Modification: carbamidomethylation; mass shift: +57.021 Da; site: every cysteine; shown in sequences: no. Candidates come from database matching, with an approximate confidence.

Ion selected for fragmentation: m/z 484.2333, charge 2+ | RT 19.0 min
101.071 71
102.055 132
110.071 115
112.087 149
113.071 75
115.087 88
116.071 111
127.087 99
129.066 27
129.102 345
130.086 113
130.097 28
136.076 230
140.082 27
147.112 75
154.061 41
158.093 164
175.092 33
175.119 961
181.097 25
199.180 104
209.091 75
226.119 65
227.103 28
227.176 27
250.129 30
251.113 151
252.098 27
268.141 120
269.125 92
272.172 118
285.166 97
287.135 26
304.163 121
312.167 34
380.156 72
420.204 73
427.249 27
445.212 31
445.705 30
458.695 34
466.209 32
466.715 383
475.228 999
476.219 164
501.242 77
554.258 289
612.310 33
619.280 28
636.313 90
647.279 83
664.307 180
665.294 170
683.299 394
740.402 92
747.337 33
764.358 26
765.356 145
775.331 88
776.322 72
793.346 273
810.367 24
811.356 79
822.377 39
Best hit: QRESYER [99%]
Mods: none; Elemental formula: C39H62N14O15; Error: +0.1 ppm; Matched intensity: 62%; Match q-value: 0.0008; Source protein: Small ribosomal subunit protein bS21m (MRPS21, P82921); Protein's organism: Homo sapiens
Labelled peaks:
mz,ion
101.071,a1
102.055,immonium E
112.087,immonium R-NH3
136.076,immonium Y
158.093,y1-NH3
175.119,y1
268.141,b2-NH3
285.166,b2
287.135,y2-NH3
304.163,y2
420.204,y6^2
475.228,precursor-H2O^2
501.242,b4
554.258,y4
636.313,a5
647.279,b5-NH3
664.307,b5
665.294,y5-H2O
683.299,y5
765.356,a6
775.331,b6-H2O
776.322,b6-NH3
793.346,b6
822.377,y6-NH3

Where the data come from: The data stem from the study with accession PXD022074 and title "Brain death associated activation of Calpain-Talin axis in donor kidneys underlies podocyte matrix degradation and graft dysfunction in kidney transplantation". Sampled organism(s): Homo sapiens. The peptides come from proteins digested with trypsin. The mass spectrometer used for acquisition was Q Exactive HF.